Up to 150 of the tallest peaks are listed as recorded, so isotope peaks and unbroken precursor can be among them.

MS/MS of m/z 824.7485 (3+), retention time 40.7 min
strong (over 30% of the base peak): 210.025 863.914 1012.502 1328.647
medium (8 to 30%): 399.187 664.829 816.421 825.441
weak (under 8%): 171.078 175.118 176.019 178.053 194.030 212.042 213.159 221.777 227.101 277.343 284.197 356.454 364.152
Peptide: VLAVAEYPSVDPNDVSATKPEDR
How sure: 90%
Mods: none | Elemental formula: C107H170N28O39 | Explained intensity: 70% | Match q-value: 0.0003 | Organism: Clavibacter nebraskensis | Observed mass: 2471.224 Da | Order not shown by the fragments: V1-L2, V4-Y7, P8-D11, P12-S16, A17-D22
Identified fragments:
ion	m/z
y1	175.118
y7	816.421
y12	1328.647
y12 2+	664.829
y16 2+	863.914
b2	213.159
b3	284.197
PE internal	227.101
AEY internal	364.152
PSVD internal	399.187

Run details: Species: Clavibacter nebraskensis NCPPB 2581. Experimental condition: material: bacterial secretome; strain: DOAB232 (weakly aggressive); medium: tomato xylem sap (non-host). Proteolytic enzyme: trypsin. Note that the instrument was Q Exactive.